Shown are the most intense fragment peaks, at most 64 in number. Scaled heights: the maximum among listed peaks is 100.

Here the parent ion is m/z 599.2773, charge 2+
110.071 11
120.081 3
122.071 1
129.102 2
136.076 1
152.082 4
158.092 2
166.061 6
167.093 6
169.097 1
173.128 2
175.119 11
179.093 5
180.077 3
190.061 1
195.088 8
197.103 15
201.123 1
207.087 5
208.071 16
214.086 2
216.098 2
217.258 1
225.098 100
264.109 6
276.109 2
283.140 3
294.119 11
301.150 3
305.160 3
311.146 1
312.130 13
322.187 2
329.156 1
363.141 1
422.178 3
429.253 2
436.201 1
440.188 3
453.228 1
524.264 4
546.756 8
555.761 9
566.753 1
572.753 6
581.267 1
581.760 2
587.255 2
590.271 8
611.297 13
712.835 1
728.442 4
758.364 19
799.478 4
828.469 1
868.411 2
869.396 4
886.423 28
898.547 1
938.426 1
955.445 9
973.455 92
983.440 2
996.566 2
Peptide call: SHSQFSAMFR
How sure: 0.99
Chemical formula: C52H76N16O15S | Source protein: Tubulin beta chain (A0A0F7SGW2) | Protein positions: 372-381 | Species: Phaffia rhodozyma | Residues the ladder does not order: none
Fragment ions:
110.071 11 Imm-H
120.081 3 Imm-F
122.071 1 unknown
129.102 2 unknown
136.076 1 unknown
152.082 4 unknown
158.092 2 y1-NH3
166.061 6 unknown
167.093 6 unknown
169.097 1 unknown
173.128 2 unknown
175.119 11 y1
179.093 5 unknown
180.077 3 unknown
190.061 1 unknown
195.088 8 unknown
197.103 15 a2
201.123 1 unknown
207.087 5 b2-H2O
208.071 16 unknown
214.086 2 unknown
216.098 2 int(SQ)
217.258 1 unknown
225.098 100 b2
264.109 6 unknown
276.109 2 unknown
283.140 3 unknown
294.119 11 b3-H2O
301.150 3 unknown
305.160 3 y2-NH3
311.146 1 unknown
312.130 13 b3
322.187 2 y2
329.156 1 unknown
363.141 1 unknown
422.178 3 b4-H2O
429.253 2 unknown
436.201 1 y3-NH3
440.188 3 b4
453.228 1 y3
524.264 4 y4
546.756 8 y9-H2O++
555.761 9 y9++
566.753 1 unknown
572.753 6 unknown
581.267 1 unknown
581.760 2 unknown
587.255 2 b5
590.271 8 precursor-H2O++
611.297 13 y5
712.835 1 unknown
728.442 4 unknown
758.364 19 y6
799.478 4 unknown
828.469 1 unknown
868.411 2 y7-H2O
869.396 4 y7-NH3
886.423 28 y7
898.547 1 unknown
938.426 1 unknown
955.445 9 y8-H2O
973.455 92 y8
983.440 2 unknown
996.566 2 unknown

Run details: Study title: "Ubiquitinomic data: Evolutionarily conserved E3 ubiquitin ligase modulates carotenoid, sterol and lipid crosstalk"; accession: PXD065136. Species of origin: Phaffia rhodozyma. Conditions of this sample: strain: CBS 6938; material: cells; time: 12 h culture; extract: K-ε-GG ubiquitin remnant peptide enrichment. Peptides were generated by digestion with trypsin. The instrument was Q Exactive HF-X, and the fragmentation method was HCD.